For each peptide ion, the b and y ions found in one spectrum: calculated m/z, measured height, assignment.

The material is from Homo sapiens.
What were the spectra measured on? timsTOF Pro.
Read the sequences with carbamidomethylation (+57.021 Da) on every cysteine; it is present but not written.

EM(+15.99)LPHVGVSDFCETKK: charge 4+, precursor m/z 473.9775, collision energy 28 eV
[275.208, 270] <y2>
[376.255, 756] <y3>
[390.169, 991] <b3>
[505.298, 669] <y4>
[635.311, 765] <y11++>
[665.329, 469] <y5>
[812.397, 626] <y6>
[879.439, 1000] <b8>
[927.424, 469] <y7>
[1014.456, 461] <y8>
[1081.498, 522] <b10>
[1170.546, 313] <y10>

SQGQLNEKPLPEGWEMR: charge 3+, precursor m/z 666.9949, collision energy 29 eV
[306.159, 184] <y2>
[435.202, 206] <y3>
[452.703, 668] <y7++>
[514.262, 507] <b5>
[548.293, 556] <b10++>
[557.771, 430] <y9++>
[596.820, 247] <b11++>
[621.819, 399] <y10++>
[628.305, 287] <b6>
[678.303, 1000] <y5>
[686.340, 368] <y11++>
[743.361, 372] <y12++>
[757.348, 345] <b7>
[782.891, 336] <b14++>
[799.903, 502] <y13++>
[807.345, 282] <y6>
[863.933, 117] <y14++>
[892.443, 368] <y15++>
[904.398, 628] <y7>
[1095.579, 40] <b10>
[1114.535, 233] <y9>

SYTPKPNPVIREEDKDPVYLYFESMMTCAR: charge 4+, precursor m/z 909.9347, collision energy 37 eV
[507.234, 945] <y4>
[566.733, 692] <y9++>
[577.298, 374] <b5>
[638.275, 308] <y5>
[769.315, 758] <y6>
[813.910, 319] <b14++>
[856.347, 527] <y7>
[885.446, 1000] <b8>
[935.471, 561] <b16++>
[985.390, 549] <y8>
[1097.599, 253] <b10>
[1115.063, 615] <b19++>
[1132.458, 505] <y9>
[1295.522, 450] <y10>
[1571.669, 121] <y12>

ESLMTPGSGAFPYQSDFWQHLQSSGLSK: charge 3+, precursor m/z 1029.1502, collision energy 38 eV
[330.166, 621] <b3>
[461.206, 372] <b4>
[562.254, 1000] <b5>
[578.314, 635] <y6>
[709.365, 525] <y12++>
[803.360, 255] <b8>
[810.394, 503] <y14++>
[860.382, 453] <b9>
[931.419, 657] <b10>
[956.516, 343] <y9>
[1004.482, 547] <y17++>
[1078.016, 394] <y18++>
[1084.575, 453] <y10>
[1142.045, 591] <y20++>
[1262.598, 671] <y23++>
[1313.122, 343] <y24++>
[1378.642, 649] <y25++>